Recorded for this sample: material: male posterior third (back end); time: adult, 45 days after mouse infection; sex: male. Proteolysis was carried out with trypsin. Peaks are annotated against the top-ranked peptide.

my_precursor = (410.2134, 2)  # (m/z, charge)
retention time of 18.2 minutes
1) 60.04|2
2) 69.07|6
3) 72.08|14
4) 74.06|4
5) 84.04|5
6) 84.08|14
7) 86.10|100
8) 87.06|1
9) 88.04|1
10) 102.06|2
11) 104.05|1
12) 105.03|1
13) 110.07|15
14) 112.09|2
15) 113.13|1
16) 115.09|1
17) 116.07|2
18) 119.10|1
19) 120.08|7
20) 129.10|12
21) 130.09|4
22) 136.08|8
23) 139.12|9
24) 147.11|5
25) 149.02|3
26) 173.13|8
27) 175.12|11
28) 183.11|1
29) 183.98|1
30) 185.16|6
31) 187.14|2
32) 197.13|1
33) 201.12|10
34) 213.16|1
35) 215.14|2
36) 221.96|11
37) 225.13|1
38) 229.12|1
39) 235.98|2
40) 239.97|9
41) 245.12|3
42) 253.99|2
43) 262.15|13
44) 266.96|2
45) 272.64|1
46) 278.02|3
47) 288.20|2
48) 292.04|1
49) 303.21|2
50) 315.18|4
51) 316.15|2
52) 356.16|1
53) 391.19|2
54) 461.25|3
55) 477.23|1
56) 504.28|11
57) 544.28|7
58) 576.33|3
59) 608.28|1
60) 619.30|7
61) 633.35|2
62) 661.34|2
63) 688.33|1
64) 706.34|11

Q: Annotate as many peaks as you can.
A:
175.12 y1
262.15 y2
391.19 y3
504.28 y4
619.30 y5
706.34 y6
201.12 b2
316.15 b3
245.12 y2-NH3
688.33 y6-H2O
183.11 b2-H2O
173.13 a2
229.12 DL internal
60.04 imm S
84.04 imm E-H2O
86.10 imm L/I
88.04 imm D
102.06 imm E
112.09 imm R-NH3

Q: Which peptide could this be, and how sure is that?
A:
#1 ISDLESR - 99%

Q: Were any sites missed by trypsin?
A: No missed cleavages.

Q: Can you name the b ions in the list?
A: b2 and b3.

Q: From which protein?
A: Putative elongation factor-1 beta,delta (A0A3Q0KBP0), residues 88 to 94.